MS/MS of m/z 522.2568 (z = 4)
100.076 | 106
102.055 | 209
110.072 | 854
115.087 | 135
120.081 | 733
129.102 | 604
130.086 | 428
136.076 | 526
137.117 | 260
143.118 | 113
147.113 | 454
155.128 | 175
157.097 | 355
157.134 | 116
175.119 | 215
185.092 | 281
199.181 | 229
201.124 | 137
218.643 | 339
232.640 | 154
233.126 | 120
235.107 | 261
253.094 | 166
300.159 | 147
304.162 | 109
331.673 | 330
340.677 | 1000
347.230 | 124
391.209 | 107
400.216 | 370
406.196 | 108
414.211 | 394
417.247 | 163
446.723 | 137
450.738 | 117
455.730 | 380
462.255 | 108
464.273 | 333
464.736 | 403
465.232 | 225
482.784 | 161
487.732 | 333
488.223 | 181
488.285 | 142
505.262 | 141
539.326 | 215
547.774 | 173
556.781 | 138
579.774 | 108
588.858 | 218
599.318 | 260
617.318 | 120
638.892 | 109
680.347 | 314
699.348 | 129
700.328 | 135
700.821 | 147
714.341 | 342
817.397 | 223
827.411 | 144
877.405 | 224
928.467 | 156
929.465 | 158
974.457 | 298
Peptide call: ARVHTDFTPSPYDHDSLK - firm
Formula: C92H136N26O30
Monoisotopic mass: 2084.9916 Da
Precursor error: +3.1 ppm
Backbone bonds with an ion: 11 of 17
Taxon: Homo sapiens
Observed mass: 2084.998 Da
Order not fixed by the main ion series: A1-H4, T5-D6, P9-S10, S16-L17
Explained peaks: 110.072 [imm(H)], 120.081 [imm(F)], 129.102 [y1-H2O+], 130.086 [y1-NH3+], 136.076 [imm(Y)], 147.113 [y1+], 157.097 [int(PS-CO)], 185.092 [int(PS)], 201.124 [int(SL)], 232.640 [b4++], 253.094 [int(DH)], 300.159 [y5++], 331.673 [b6-H2O++], 340.677 [b6++], 347.230 [y3+], 414.211 [b7++], 455.730 [b8-H2O++], 462.255 [y4+], 464.273 [b4+], 464.736 [b8++], 487.732 [y8++], 547.774 [b10-H2O++], 556.781 [b10++], 579.774 [y10++], 599.318 [y5+], 680.347 [b6+], 714.341 [y6+], 827.411 [b7+], 877.405 [y7+], 928.467 [b8+], 929.465 [b8+ isotope], 974.457 [y8+]

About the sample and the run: Derived from Homo sapiens. Recorded for this sample: material: formalin-fixed paraffin-embedded tumor tissue; clinical group: diffuse large B-cell lymphoma; mixed: patient tumor and super-SILAC cell line standard; extract: tryptic peptides, strong anion exchange fractionation. Proteins were cut into peptides with trypsin. Precursor fragmentation: HCD.